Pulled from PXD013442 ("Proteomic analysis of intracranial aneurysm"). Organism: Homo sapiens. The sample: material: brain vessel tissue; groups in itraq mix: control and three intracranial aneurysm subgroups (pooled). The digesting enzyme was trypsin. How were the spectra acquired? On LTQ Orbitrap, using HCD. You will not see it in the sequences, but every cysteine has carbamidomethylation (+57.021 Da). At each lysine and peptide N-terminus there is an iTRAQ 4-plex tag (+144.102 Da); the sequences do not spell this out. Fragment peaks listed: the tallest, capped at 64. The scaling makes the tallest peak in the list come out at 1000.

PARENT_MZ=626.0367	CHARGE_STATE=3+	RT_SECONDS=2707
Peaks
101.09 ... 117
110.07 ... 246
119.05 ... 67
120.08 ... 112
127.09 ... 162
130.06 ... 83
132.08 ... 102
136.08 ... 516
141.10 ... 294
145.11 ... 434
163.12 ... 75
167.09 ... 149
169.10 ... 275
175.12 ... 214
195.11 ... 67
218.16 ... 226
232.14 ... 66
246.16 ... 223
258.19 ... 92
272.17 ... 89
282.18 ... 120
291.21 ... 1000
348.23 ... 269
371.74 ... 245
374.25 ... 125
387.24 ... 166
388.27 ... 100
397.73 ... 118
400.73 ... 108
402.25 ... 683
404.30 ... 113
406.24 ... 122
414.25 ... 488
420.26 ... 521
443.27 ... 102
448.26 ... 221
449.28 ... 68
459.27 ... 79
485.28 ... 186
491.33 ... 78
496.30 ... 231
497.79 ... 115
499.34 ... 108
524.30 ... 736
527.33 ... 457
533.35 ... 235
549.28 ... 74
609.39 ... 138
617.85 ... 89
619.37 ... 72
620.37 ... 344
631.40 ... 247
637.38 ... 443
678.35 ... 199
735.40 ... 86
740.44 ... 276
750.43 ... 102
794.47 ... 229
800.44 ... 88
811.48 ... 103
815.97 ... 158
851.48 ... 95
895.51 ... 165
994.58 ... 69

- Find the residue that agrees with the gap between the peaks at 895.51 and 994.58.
  Gap 99.07: valine (V), residue mass 99.07.

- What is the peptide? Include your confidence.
    TPALVNAAVTYSKPR | very high

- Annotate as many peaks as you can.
  imm(Y) = 136.08, intact tag = 145.11, y1 = 175.12, a1 = 218.16, b1 = 246.16, y2 = 272.17, PAL internal = 282.18, y5++ = 397.73, b3 = 414.25, y6++ = 448.26, y7++ = 497.79, a4 = 499.34, b4 = 527.33, y4 = 631.40, b6 = 740.44, y5 = 794.47, b7 = 811.48, y14++ = 815.97, y6 = 895.51, y7 = 994.58

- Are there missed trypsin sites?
  No missed cleavages.

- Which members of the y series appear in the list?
  y1, y2, y4, y5, y6, y7 and y14.

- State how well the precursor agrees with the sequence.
  The deviation from the calculated m/z of 626.0347 is +3.2 ppm.

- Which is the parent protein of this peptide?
  ATP synthase F(0) complex subunit g, mitochondrial (ATP5MG, O75964), residues 12 to 26.